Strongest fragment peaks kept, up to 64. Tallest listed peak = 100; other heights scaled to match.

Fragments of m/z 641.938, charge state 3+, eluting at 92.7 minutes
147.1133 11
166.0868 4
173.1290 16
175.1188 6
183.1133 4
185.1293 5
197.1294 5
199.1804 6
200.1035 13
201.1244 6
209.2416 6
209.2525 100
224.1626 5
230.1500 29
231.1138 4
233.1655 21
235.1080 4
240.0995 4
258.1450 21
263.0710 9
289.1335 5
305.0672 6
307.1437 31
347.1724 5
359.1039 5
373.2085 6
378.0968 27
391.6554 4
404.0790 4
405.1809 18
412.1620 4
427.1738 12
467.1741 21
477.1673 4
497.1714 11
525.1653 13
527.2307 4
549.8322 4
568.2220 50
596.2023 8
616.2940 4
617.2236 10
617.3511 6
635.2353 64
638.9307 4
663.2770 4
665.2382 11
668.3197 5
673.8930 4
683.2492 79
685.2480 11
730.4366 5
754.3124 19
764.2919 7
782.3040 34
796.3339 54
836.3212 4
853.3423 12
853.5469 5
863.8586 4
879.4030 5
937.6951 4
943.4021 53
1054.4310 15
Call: [+57.0215]-TVM[+15.9949]DDFAQFLDTC[+57.0215]C[+57.0215]K
How sure: favoured, 75%
Other possibilities: anything else [outside chance, 25%]
Measured neutral mass: 1922.792 Da
Ion assignments: 147.1133 is y1; 200.1035 is int AQ; 230.1500 is a2; 258.1450 is b2; 263.0710 is int M[+15.9949]D; 289.1335 is y2-H2O; 307.1437 is y2; 347.1724 is int FAQ; 378.0968 is int M[+15.9949]DD; 405.1809 is b3; 467.1741 is y3; 477.1673 is int VM[+15.9949]DD; 525.1653 is int M[+15.9949]DDF; 527.2307 is y8-H2O++; 568.2220 is y4; 617.2236 is b5-H2O; 635.2353 is b5; 665.2382 is y5-H2O; 683.2492 is y5; 754.3124 is a6; 764.2919 is b6-H2O; 782.3040 is b6; 796.3339 is y6; 853.3423 is b7; 943.4021 is y7; 1054.4310 is y8-NH3

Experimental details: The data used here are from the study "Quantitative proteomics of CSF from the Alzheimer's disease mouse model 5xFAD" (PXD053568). The sample derives from Mus musculus. Conditions of this sample: material: cerebrospinal fluid. Enzyme: trypsin. The instrument was Q Exactive HF, and the fragmentation method was HCD.